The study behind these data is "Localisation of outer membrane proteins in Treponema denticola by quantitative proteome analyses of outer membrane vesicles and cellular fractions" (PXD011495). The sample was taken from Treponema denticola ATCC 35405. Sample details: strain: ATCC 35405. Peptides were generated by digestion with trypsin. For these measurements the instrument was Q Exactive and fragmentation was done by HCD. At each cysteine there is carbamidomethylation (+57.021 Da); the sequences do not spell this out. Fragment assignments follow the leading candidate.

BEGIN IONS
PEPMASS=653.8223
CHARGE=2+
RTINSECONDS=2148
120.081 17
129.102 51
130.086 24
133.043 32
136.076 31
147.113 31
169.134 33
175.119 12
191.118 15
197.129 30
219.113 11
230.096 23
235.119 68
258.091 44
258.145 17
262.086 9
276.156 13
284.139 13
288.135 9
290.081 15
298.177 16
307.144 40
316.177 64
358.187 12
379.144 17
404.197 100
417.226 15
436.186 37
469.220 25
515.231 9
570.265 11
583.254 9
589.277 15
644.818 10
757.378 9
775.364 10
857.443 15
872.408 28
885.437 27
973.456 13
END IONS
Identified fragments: 147.113 is y1 | 307.144 is y2 | 404.197 is y3 | 589.277 is y5 | 872.408 is y7 | 973.456 is y8 | 235.119 is b2 | 129.102 is y1-H2O | 130.086 is y1-NH3 | 515.231 is y4-NH3 | 316.177 is b3-H2O | 417.226 is b4-H2O | 757.378 is b7-H2O | 885.437 is b8-H2O | 644.818 is precursor-H2O 2+ | 169.134 is int. PV-CO | 197.129 is int. PV | 230.096 is int. PC-CO | 258.091 is int. PC | 284.139 is int. PW | 298.177 is int. PVT | 469.220 is int. PWGQ | 133.043 is immonium C(cam)
Match: HPVTPWGQPCK
Match confidence: secure, 99%
Modifications: only the fixed ones
Molecular formula: C59H87N17O15S
Explained intensity: 73%
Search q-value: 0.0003
From protein: Large ribosomal subunit protein uL2 (rplB, Q73PM9)
Location: 243-253
Taxon: Treponema denticola